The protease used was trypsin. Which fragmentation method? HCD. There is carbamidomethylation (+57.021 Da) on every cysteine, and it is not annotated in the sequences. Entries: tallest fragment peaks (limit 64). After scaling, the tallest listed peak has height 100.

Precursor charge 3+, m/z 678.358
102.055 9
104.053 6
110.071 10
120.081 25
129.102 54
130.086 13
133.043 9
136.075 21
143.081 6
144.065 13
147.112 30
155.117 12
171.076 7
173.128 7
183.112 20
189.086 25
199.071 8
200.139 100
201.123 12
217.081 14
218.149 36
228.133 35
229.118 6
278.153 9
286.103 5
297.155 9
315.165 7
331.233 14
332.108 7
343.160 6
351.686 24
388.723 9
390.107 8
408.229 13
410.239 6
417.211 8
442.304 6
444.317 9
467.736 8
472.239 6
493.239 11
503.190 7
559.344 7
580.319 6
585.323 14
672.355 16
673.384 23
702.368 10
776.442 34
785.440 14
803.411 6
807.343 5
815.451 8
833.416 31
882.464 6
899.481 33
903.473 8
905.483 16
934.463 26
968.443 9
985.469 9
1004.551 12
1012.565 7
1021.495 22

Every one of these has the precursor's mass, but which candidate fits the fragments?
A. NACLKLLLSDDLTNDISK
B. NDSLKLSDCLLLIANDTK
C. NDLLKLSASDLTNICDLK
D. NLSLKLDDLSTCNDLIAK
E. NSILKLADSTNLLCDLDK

NLSLKLDDLSTCNDLIAK, labeled D.

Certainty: almost certain
Interpreted peaks: {"129.10": "y1-H2O", "130.09": "y1-NH3", "133.04": "imm. C(cam)", "147.11": "y1", "171.08": "ST-H2O internal", "189.09": "ST internal", "200.14": "a2", "201.12": "y2-NH3", "218.15": "y2", "228.13": "b2", "229.12": "LD internal", "297.16": "b3-H2O", "315.17": "b3", "331.23": "y3", "343.16": "NDL internal", "390.11": "CND internal", "410.24": "b4-H2O", "417.21": "y7 2+", "442.30": "LSLK internal", "444.32": "y4", "467.74": "y8 2+", "472.24": "KLDD internal", "503.19": "CNDL internal", "559.34": "y5", "672.36": "parent-H2O 3+", "673.38": "y6", "803.41": "y14 2+", "833.42": "y7", "899.48": "b8", "903.47": "y16 2+", "934.46": "y8", "1012.57": "b9", "1021.50": "y9"}